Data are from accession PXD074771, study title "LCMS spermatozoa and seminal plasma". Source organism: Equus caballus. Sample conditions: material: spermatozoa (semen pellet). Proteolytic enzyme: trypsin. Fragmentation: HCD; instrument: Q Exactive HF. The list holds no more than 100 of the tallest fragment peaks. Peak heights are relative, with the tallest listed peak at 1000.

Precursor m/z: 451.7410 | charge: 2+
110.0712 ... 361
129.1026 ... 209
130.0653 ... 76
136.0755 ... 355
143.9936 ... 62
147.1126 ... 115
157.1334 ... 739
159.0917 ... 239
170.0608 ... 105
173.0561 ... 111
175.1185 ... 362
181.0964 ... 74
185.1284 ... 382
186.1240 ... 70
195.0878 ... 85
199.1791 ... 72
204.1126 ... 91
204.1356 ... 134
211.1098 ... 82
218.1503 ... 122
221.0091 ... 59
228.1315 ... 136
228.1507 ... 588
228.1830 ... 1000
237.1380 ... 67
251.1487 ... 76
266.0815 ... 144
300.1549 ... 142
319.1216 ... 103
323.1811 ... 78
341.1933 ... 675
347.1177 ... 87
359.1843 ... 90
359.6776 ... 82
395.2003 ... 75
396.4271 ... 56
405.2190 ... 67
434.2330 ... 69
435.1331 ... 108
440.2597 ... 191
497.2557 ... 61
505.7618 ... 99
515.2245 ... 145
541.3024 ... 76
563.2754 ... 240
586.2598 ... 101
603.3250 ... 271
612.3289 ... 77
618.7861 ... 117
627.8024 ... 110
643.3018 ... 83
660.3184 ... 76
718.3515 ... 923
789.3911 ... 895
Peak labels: immonium H (110.0712); y1-H2O (129.1026); immonium Y (136.0755); y1 (147.1126); a2 (157.1334); b2 (185.1284); y2-H2O (186.1240); internal HG (195.0878); y2 (204.1356); b3 (300.1549); y3-H2O (323.1811); y3 (341.1933); y6++ (359.6776); y7++ (395.2003); y4 (440.2597); internal DYVH (515.2245); y5 (603.3250); y6 (718.3515); y7 (789.3911)
Proposed sequence: LADYVHGK (99%)
Molecular formula: C41H63N11O12; Cleavages seen: 7 of 7; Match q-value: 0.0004; Source protein: Alpha-galactosidase (GLA, A0A9L0SJG7); Measured neutral mass: 901.467 Da